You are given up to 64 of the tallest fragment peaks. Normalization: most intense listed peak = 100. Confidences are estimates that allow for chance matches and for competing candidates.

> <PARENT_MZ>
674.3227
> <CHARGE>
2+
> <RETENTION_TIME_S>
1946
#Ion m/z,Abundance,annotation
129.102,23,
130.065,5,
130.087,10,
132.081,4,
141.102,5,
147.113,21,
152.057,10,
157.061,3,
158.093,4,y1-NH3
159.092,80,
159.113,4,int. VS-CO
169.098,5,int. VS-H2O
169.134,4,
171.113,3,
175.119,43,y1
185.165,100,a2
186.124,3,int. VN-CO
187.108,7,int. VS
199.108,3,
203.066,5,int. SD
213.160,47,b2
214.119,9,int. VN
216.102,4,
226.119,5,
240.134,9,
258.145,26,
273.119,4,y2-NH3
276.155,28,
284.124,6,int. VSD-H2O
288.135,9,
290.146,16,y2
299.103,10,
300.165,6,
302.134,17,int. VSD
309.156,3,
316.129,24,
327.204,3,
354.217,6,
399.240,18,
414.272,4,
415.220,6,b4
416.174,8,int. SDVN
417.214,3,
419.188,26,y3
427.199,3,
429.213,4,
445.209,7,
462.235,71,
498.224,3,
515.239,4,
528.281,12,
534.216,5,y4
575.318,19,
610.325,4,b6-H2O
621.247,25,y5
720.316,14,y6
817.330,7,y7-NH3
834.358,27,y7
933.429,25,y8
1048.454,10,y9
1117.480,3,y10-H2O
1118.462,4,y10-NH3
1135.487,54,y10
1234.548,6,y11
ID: IVSDVNVSDEDR 99%
Elemental formula: C54H90N16O24
Intensity explained: 52%
Bonds covered: 11 of 11
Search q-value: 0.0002
Source protein: Small ribosomal subunit protein uS14 (rpsN, B4F1J7)
Organism: Proteus mirabilis
Neutral mass: 1346.631 Da
Cleavage: one end was not made by the enzyme

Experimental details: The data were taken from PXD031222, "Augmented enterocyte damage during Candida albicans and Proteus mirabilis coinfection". Organisms in this study: Candida albicans and Proteus mirabilis HI4320. Recorded for this sample: strain: HI4320; medium: KBM cell culture medium; treatment: none (unconditioned medium); time: 5 h. Digestion protease: trypsin. The instrument in this experiment was Q Exactive HF.